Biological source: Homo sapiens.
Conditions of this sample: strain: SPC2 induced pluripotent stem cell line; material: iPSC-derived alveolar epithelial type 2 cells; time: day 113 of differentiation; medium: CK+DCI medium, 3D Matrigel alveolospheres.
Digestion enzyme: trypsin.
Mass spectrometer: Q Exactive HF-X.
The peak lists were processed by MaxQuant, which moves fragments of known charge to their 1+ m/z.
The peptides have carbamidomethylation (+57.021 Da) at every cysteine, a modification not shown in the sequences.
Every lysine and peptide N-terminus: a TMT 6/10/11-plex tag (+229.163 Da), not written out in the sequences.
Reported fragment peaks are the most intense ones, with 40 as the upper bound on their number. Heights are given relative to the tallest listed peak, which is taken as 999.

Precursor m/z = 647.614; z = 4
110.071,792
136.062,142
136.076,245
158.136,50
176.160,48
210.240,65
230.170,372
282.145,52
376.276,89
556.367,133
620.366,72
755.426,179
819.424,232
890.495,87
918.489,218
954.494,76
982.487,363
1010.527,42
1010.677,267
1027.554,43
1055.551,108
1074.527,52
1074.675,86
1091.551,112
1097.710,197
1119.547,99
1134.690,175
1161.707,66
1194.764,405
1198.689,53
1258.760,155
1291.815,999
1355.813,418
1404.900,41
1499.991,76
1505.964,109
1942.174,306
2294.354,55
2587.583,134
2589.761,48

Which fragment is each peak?
Imm-H = 110.071 | Imm-Y = 136.076 | intact tag = 230.170 | internal PPS = 282.145 | y1 = 376.276 | y3-CH4SO = 556.367 | y3 = 620.366 | b5-CH4SO = 755.426 | b5 = 819.424 | b6-CH4SO = 918.489 | a6 = 954.494 | b6 = 982.487 | y5-CH4SO = 1010.677 | b7-CH4SO = 1055.551 | y5 = 1074.675 | a7 = 1091.551 | y6-CH4SO = 1097.710 | b7 = 1119.547 | y6 = 1161.707 | y7-CH4SO = 1194.764 | y7 = 1258.760 | y8-CH4SO = 1291.815 | y8 = 1355.813 | y9-CH4SO = 1404.900

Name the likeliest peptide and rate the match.
M(ox)LNTNYHLPPSPKPM(ox)K
Assignment confidence: almost certain, 99%

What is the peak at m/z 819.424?
The peak at m/z 819.424 is b5: the first 5 residues (MLNTN), charge 1+.